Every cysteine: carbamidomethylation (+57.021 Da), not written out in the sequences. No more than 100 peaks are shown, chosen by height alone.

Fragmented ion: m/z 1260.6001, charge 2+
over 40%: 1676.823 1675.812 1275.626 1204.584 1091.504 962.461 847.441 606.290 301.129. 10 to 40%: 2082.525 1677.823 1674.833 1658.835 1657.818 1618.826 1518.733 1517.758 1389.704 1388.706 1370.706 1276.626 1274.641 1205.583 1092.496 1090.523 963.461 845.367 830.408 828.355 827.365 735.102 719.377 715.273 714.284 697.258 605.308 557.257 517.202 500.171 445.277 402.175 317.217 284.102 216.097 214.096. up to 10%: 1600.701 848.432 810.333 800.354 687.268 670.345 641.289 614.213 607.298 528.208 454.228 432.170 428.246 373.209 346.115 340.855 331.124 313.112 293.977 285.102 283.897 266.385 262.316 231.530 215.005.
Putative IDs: {"WNTDNTLGTEIAIEDQICQ(+0.98)GLK": 0.95}
Chemical formula: C107H170N28O40S
Calculated mass: 2519.1850 Da
Precursor error: +0.3 ppm
Share of listed intensity explained: 71%
Protein match: Non-selective voltage-gated ion channel VDAC2 (VDAC2, P45880)
Position in protein: 86-107
Neutral mass: 2519.186 Da
Peaks accounted for: 606.290 (y5) | 1275.626 (y11) | 1091.504 (y9) | 1675.812 (y15) | 1676.823 (y15 iso1) | 301.129 (b2) | 1204.584 (y10) | 962.461 (y8) | 847.441 (y7) | 1276.626 (y11 iso1) | 719.377 (y6) | 317.217 (y3) | 715.273 (b6-NH3) | 284.102 (b2-NH3) | 1388.706 (y12) | 216.097 (internal-NT) | 500.171 (b4-NH3) | 830.408 (y7-NH3) | 517.202 (b4) | 1389.704 (y12 iso1) | 1205.583 (y10 iso1) | 963.461 (y8 iso1) | 714.284 (b6-H2O) | 1677.823 (y15 iso2) | 828.355 (b7-NH3) | 1370.706 (y12-H2O) | 1517.758 (y13) | 1657.818 (y15-H2O) | 845.367 (b7) | 827.365 (b7-H2O) | 402.175 (b3) | 331.124 (internal-NTD) | 614.213 (b5-NH3) | 373.209 (internal-TLGT) | 607.298 (y5 iso1) | 432.170 (internal-TDNT) | 313.112 (internal-NTD-H2O)

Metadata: The sample was prepared from Homo sapiens. Digestion was done with trypsin. Fragment ions were generated by HCD.